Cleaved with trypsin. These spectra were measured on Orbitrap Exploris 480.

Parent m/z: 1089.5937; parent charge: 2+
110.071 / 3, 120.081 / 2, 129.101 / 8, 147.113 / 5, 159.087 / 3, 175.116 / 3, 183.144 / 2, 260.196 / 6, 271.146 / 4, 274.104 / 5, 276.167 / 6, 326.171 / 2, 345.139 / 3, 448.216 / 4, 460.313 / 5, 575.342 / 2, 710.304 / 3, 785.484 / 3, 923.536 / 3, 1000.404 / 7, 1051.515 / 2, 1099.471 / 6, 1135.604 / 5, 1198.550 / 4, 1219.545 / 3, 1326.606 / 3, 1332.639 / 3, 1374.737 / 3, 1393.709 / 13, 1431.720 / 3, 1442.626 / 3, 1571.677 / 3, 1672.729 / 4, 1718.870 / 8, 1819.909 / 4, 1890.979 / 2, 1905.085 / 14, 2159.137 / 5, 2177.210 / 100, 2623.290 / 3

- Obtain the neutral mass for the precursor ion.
  2177.173 Da [(m/z − 1.00728) × 2].

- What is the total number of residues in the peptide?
  Its length is 21 residues.

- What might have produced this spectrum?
  SADAPLIVRPDSGNPLDTVLK
Estimated confidence: 0.99

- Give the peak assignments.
  1905.085 y18 | 1393.709 b14 | 1718.870 b17 | 129.101 y1-H2O | 260.196 y2 | 1135.604 b11 | 460.313 y4 | 147.113 y1 | 274.104 b3 | 1819.909 b18 | 923.536 b9 | 785.484 y7 | 345.139 b4 | 326.171 int(PLD) | 575.342 y5

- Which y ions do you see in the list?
  y1, y2, y4, y5, y7 and y18.

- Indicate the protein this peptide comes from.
  Nicotinamide phosphoribosyltransferase (EOD39_6283, A0A444UAM8, Acipenser ruthenus), residues 247 to 267; number of other genes with the same peptide: 2.

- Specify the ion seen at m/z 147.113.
  m/z 147.113 represents y1, namely the last residue (K), charge 1+.